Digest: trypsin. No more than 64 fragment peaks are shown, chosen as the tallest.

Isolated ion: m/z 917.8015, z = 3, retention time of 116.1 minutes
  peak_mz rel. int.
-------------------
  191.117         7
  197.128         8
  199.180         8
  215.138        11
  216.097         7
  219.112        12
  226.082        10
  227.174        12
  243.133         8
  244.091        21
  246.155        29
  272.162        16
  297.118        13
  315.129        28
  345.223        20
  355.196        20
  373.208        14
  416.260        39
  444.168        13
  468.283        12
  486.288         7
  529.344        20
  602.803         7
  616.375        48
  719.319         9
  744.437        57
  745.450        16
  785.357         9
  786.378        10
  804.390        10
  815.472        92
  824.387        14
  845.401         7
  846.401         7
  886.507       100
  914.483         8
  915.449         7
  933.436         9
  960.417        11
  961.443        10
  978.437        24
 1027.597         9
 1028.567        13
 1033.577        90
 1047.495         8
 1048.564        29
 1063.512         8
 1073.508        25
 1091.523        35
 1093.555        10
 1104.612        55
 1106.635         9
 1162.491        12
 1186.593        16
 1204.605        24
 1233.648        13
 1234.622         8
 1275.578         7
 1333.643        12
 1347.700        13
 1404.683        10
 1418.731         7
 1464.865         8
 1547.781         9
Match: TGLTIDDFDLIEANEAFAAQSIAVAR (99%)
PTMs: none
Formula: C121H191N31O42
Mass error: +2.3 ppm
Share of listed intensity explained: 81%
Bond coverage: 19 of 25
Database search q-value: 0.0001
Measured neutral mass: 2750.383 Da
Annotation: 191.117 is AF-CO internal, 197.128 is LT-H2O internal, 199.180 is LI-CO internal, 215.138 is LT internal, 216.097 is QS internal, 219.112 is AF internal, 226.082 is NE-H2O internal, 227.174 is LI internal, 243.133 is IE internal, 244.091 is NE internal, 246.155 is y2, 272.162 is b3, 297.118 is EAN-H2O internal, 315.129 is EAN internal, 345.223 is y3, 355.196 is b4-H2O, 373.208 is b4, 416.260 is y4, 444.168 is EANE internal, 468.283 is b5-H2O, 486.288 is b5, 529.344 is y5, 616.375 is y6, 744.437 is y7, 815.472 is y8, 845.401 is b8-H2O, 846.401 is b8-H2O 13C, 886.507 is y9, 960.417 is b9-H2O, 978.437 is b9, 1033.577 is y10, 1073.508 is b10-H2O, 1091.523 is b10, 1104.612 is y11, 1186.593 is b11-H2O, 1204.605 is b11, 1233.648 is y12, 1333.643 is b12, 1347.700 is y13, 1404.683 is b13, 1418.731 is y14, 1547.781 is y15